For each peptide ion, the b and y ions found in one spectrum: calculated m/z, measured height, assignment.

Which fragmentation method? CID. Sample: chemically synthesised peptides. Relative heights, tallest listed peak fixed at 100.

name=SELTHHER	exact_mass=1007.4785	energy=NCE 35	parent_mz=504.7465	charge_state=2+
mass/charge | Relative intensity | Annotation
----- | ----- | -----
175.119 | 40 | y1
217.082 | 24 | b2
289.643 | 22 | y4++
304.162 | 21 | y2
330.166 | 11 | b3
340.167 | 27 | y5++
396.709 | 100 | y6++
417.691 | 9 | b7++
431.214 | 30 | b4
441.220 | 59 | y3
461.230 | 22 | y7++
568.273 | 15 | b5
578.279 | 55 | y4
679.327 | 51 | y5
705.331 | 13 | b6
792.411 | 21 | y6
834.374 | 57 | b7
921.454 | 1 | y7

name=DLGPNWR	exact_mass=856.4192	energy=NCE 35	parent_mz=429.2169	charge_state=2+
mass/charge | Relative intensity | Annotation
----- | ----- | -----
175.119 | 2 | y1
229.118 | 32 | b2
286.140 | 15 | b3
286.651 | 15 | y4++
315.161 | 28 | y5++
361.198 | 2 | y2
371.703 | 4 | y6++
383.193 | 1 | b4
475.241 | 2 | y3
497.235 | 1 | b5
572.294 | 17 | y4
629.315 | 100 | y5
683.315 | 1 | b6
742.399 | 1 | y6

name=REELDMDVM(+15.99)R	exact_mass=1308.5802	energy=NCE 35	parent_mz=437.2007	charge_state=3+
mass/charge | Relative intensity | Annotation
----- | ----- | -----
143.579 | 1 | b2++
175.119 | 28 | y1
211.115 | 15 | y3++
264.642 | 4 | b4++
268.628 | 19 | y4++
286.151 | 8 | b2
322.154 | 86 | y2
322.156 | 86 | b5++
334.149 | 46 | y5++
387.676 | 36 | b6++
391.662 | 27 | y6++
415.194 | 84 | b3
421.223 | 74 | y3
445.190 | 7 | b7++
448.204 | 4 | y7++
494.724 | 41 | b8++
512.726 | 4 | y8++
528.278 | 22 | b4
536.250 | 85 | y4
568.242 | 20 | b9++
643.305 | 100 | b5
667.290 | 30 | y5
774.345 | 7 | b6
782.317 | 3 | y6
889.372 | 8 | b7

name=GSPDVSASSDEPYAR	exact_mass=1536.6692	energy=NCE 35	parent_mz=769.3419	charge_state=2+
mass/charge | Relative intensity | Annotation
----- | ----- | -----
242.114 | 1 | b3
246.156 | 1 | y2
357.140 | 1 | b4
409.219 | 1 | y3
456.209 | 13 | b5
462.707 | 1 | y8++
498.225 | 1 | y9++
506.272 | 30 | y4
541.741 | 1 | y10++
543.241 | 5 | b6
591.275 | 1 | y11++
614.278 | 10 | b7
635.315 | 12 | y5
697.315 | 100 | y13++
701.310 | 6 | b8
740.831 | 1 | y14++
750.342 | 10 | y6
788.342 | 3 | b9
837.374 | 20 | y7
903.369 | 7 | b10
924.406 | 37 | y8
995.443 | 21 | y9
1032.412 | 16 | b11
1082.475 | 52 | y10
1129.464 | 1 | b12
1181.543 | 5 | y11
1292.528 | 1 | b13
1296.570 | 1 | y12
1363.565 | 4 | b14
1393.623 | 1 | y13

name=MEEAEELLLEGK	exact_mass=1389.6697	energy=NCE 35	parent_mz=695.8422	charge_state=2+
mass/charge | Relative intensity | Annotation
----- | ----- | -----
204.134 | 8 | y2
261.090 | 30 | b2
333.177 | 25 | y3
336.718 | 1 | y6++
390.133 | 20 | b3
401.239 | 1 | y7++
446.261 | 58 | y4
461.170 | 20 | b4
465.761 | 1 | y8++
501.279 | 2 | y9++
559.345 | 48 | y5
565.801 | 4 | y10++
590.213 | 20 | b5
630.322 | 7 | y11++
672.429 | 38 | y6
719.255 | 11 | b6
801.472 | 48 | y7
832.339 | 29 | b7
930.514 | 56 | y8
945.423 | 56 | b8
1001.551 | 48 | y9
1058.507 | 50 | b9
1130.594 | 100 | y10
1187.550 | 41 | b10
1244.572 | 6 | b11
1259.637 | 11 | y11